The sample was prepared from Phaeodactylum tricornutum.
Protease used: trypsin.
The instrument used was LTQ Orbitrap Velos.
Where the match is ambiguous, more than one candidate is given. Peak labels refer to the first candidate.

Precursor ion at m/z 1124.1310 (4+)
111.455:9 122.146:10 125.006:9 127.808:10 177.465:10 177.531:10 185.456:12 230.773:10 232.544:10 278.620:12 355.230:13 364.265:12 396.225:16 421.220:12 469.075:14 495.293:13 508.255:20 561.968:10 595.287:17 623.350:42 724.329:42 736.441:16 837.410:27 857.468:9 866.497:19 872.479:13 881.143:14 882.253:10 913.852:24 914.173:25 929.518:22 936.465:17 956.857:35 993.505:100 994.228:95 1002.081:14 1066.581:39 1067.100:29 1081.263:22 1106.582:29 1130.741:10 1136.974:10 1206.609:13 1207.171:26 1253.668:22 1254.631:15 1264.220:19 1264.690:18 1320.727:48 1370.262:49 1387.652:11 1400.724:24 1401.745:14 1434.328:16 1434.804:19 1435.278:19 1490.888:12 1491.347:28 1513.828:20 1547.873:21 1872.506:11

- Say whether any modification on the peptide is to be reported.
  Yes, the peptide carries an iTRAQ 8-plex tag on the N-terminus, an iTRAQ 8-plex tag on K13 and oxidation on M35.

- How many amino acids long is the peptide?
  Number of residues: 36.

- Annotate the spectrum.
  y3 +VM[Oxidation]R	421.220
y4 +S	508.255
y5 +S	595.287
y6 +E	724.329
y7 +L	837.410
y8 +V	936.465
y9 +G	993.505
y10 +I	1106.582
y11 +F	1253.668
y12 +F	1400.724
y13 +L	1513.828
b5	866.497
b13++	1002.081
b14++ +E	1066.581
b17++ +IPA	1207.171
b20++ +GGL	1320.727
b21++ +V	1370.262
b22++ +Q	1434.328
y8-CH4SO	872.479
internal-PAGGL	396.225
internal-PAGGLV	495.293

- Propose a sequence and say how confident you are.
  [iTRAQ8plex]-TFAEIPNGFAAFK[iTRAQ8plex]EIPAGGLVQLLFFIGVLESSVM[Oxidation]R
Posterior probability: 0.99

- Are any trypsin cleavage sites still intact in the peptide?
  1, located after K13.

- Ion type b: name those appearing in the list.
  b5, b13, b14, b17, b20, b21 and b22.

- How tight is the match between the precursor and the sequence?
  The calculated value is m/z 1124.1246, and the resulting error is +5.7 ppm.